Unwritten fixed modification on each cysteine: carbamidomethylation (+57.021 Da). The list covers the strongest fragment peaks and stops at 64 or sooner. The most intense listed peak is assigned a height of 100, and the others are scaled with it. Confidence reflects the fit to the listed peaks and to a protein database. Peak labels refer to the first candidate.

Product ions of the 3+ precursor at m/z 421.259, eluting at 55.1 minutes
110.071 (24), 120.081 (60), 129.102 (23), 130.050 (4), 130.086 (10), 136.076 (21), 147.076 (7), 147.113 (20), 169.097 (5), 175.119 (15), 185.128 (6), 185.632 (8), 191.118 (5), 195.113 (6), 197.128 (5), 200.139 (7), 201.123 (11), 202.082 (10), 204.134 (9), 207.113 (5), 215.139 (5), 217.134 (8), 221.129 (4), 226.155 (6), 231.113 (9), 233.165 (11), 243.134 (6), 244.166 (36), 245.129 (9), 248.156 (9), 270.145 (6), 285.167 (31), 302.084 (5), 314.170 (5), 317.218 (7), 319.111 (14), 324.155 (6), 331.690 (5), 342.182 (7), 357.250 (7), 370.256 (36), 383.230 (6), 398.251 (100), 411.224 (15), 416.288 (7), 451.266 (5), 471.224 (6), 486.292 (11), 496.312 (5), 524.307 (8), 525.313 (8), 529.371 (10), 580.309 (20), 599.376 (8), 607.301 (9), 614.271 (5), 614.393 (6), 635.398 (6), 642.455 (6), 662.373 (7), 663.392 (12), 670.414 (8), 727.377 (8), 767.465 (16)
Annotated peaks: 147.113 is y1+, 244.166 is y2+, 357.250 is y3+, 486.292 is y4+, 599.376 is y5+, 670.414 is y6+, 767.465 is y7+, 285.167 is b2+, 398.251 is b3+, 248.156 is b4++, 663.392 is b6+, 129.102 is y1-H2O+, 130.086 is y1-NH3+, 226.155 is y2-H2O+, 191.118 is b3-NH3++, 370.256 is a3+, 635.398 is a6+, 314.170 is int ALE, 411.224 is int PALE, 524.307 is int PALEL
ID: RQLPPALELPK (confident, 99%)
Monoisotopic mass: 1260.7554 Da
Neutral mass: 1260.755 Da
Residues whose order the peaks leave open: R1-Q2

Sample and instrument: Digest: trypsin. Spectra were acquired by HCD fragmentation; the instrument was Orbitrap Exploris 480.